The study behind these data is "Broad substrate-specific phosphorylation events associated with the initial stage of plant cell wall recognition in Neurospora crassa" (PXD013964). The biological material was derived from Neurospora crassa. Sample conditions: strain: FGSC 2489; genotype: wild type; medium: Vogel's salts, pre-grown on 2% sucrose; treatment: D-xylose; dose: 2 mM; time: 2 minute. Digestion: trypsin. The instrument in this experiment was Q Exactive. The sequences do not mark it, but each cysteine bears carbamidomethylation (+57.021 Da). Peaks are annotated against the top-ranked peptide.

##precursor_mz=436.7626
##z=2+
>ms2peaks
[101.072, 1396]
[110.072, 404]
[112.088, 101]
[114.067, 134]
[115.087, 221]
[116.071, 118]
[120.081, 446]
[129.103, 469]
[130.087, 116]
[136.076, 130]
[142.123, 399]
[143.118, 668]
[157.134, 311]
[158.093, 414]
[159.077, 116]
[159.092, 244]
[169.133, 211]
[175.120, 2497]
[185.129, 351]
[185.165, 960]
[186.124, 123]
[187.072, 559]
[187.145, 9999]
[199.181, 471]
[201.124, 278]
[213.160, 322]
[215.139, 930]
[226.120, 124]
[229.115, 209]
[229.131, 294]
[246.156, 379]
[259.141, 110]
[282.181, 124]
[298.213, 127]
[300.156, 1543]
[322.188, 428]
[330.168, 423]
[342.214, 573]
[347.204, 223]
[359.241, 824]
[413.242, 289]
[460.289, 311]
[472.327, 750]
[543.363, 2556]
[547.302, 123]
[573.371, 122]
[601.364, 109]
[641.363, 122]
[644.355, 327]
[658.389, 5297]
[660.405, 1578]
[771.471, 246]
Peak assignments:
187.145  a2
658.389  y6
543.363  y5
175.120  y1
300.156  internal-LDA
215.139  b2
359.241  y3
472.327  y4
342.214  y3-NH3
187.072  internal-DA
330.168  b3
158.093  y1-NH3
246.156  y2
185.129  internal-AL
157.134  internal-AL-CO
229.131  y2-NH3
413.242  internal-LDAL
771.471  y7
298.213  internal-ALL
641.363  y6-NH3
159.077  internal-DA-CO
112.088  Imm-R-NH3
Candidate peptides:
1. TLDALLAR	very high, 99%
Modifications: none
Chemical formula: C38H69N11O12
Monoisotopic mass: 871.5127 Da
Mass error: -2.4 ppm
Cleavages seen: 7 of 7
From protein: NAD-binding Rossmann fold oxidoreductase (NCU09794, Q7S5Z9)
Neutral mass: 871.511 Da